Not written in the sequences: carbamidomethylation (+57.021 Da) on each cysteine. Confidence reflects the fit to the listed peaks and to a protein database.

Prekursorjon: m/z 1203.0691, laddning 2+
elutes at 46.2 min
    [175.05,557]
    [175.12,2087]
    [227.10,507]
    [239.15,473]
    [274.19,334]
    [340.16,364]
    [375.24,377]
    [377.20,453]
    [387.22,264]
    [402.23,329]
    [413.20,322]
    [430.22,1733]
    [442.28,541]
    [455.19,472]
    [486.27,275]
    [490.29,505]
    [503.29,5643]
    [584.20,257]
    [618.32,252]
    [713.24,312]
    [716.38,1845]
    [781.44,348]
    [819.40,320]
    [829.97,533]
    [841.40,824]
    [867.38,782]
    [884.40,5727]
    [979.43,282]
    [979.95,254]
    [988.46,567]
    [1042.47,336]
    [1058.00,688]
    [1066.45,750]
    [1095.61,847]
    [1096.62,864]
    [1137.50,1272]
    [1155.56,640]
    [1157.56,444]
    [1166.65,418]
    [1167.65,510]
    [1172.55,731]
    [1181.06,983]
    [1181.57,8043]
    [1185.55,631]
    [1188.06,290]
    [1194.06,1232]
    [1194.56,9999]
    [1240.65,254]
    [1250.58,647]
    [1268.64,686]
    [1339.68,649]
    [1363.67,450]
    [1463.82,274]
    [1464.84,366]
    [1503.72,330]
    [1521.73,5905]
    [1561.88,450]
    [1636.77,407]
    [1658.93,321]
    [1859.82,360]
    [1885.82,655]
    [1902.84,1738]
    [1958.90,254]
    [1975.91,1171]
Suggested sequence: [Carbamyl]-MVRPNQDGTLIASCSNDQTVR 0.99
Explained intensity: 69%
Cleavages seen: 15 of 20
Source protein: Platelet-activating factor acetylhydrolase IB subunit beta (PAFAH1B1, P43034)
Position in protein: 239-259
Measured neutral mass: 2404.124 Da
Order taken from the database: V2-R3, P4-Q6, G8-T9, S15-N16
Marked peaks: 175.05 is b1 | 175.12 is y1 | 274.19 is y2 | 340.16 is internal-PNQ | 375.24 is y3 | 402.23 is a3 | 413.20 is b3-NH3 | 430.22 is b3 | 455.19 is internal-PNQD | 486.27 is y4-NH3 | 503.29 is y4 | 618.32 is y5 | 819.40 is y7 | 867.38 is b7-NH3 | 884.40 is b7 | 979.43 is y8 | 979.95 is y18-NH3^2 | 988.46 is y18^2 | 1042.47 is b9 | 1058.00 is y19-NH3^2 | 1066.45 is y9 | 1137.50 is y10 | 1155.56 is b10 | 1194.06 is precursor-H2O^2 | 1194.56 is precursor-NH3^2 | 1240.65 is a11 | 1250.58 is y11 | 1268.64 is b11 | 1339.68 is b12 | 1363.67 is y12 | 1503.72 is y14-H2O | 1521.73 is y14 | 1636.77 is y15 | 1885.82 is b17-NH3 | 1902.84 is b17 | 1958.90 is y18-NH3 | 1975.91 is y18

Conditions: The sample derives from Homo sapiens. Experimental condition: clinical group: histologically normal; time: adult; material: CD4+ T cells; extract: basic reversed-phase peptide fractionation; method: basic reversed-phase fractionation, LTQ Orbitrap Elite; fraction: 02. The proteins underwent trypsin digestion. Spectra were acquired by HCD fragmentation.